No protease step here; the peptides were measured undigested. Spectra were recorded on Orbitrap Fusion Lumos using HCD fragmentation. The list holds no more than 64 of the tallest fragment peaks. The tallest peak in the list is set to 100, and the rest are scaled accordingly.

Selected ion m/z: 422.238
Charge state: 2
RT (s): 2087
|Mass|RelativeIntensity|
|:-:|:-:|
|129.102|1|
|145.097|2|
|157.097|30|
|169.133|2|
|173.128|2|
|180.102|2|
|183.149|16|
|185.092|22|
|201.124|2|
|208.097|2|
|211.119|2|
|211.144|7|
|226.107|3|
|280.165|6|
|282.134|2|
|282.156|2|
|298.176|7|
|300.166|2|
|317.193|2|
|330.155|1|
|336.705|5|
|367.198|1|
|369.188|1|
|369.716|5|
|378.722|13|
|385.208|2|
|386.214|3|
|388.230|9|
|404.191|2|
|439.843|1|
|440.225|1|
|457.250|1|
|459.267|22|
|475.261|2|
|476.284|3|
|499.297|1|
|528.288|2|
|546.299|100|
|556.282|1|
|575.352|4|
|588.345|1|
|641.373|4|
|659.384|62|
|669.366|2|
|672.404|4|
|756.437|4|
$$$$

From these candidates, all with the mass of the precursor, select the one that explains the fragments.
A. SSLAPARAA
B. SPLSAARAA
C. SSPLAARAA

Selected: B, SPLSAARAA. Match counts for b and y ions: 4 for A, 10 for B and 6 for C.

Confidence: 99%
Peaks accounted for: 157.097 is a2 | 173.128 is internal LS-CO | 183.149 is internal PL-CO | 185.092 is b2 | 201.124 is internal LS | 211.144 is internal PL | 280.165 is b3-H2O | 298.176 is b3 | 300.166 is y3-NH3 | 317.193 is y3 | 367.198 is b4-H2O | 369.716 is y8-H2O(2+) | 378.722 is y8(2+) | 385.208 is b4 | 386.214 is internal SAAR | 388.230 is y4 | 459.267 is y5 | 528.288 is y6-H2O | 546.299 is y6 | 641.373 is y7-H2O | 659.384 is y7 | 756.437 is y8